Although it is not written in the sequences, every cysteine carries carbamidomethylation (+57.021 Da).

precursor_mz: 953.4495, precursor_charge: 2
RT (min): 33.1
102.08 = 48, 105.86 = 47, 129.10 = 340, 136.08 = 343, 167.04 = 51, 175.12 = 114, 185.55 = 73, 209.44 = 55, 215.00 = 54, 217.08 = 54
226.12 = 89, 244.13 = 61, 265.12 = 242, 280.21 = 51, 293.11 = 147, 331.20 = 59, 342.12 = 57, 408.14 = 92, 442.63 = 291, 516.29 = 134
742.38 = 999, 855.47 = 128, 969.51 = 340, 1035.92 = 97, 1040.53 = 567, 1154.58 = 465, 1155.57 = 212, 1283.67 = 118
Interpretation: YEDTDKNANLPENAGVR
Match confidence: very strong
Competing matches: -
Modified residues: none | Mass error: -1.0 ppm | Cleavages seen: 10 of 16 | Precursor neutral mass: 1904.884 Da
Assignments:
- 742.38: y7
- 1040.53: y10
- 1154.58: y11
- 136.08: immonium Y
- 969.51: y9
- 265.12: a2
- 293.11: b2
- 516.29: y5
- 855.47: y8
- 175.12: y1
- 408.14: b3
- 244.13: DK internal
- 331.20: y3
- 217.08: DT internal

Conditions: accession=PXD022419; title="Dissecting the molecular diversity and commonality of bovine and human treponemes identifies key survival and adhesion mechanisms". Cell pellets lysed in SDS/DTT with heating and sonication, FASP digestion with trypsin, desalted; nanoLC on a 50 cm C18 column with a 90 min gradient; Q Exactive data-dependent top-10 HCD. Sample conditions: material: cell pellet. Proteolysis was carried out with trypsin. These spectra were measured on Q Exactive.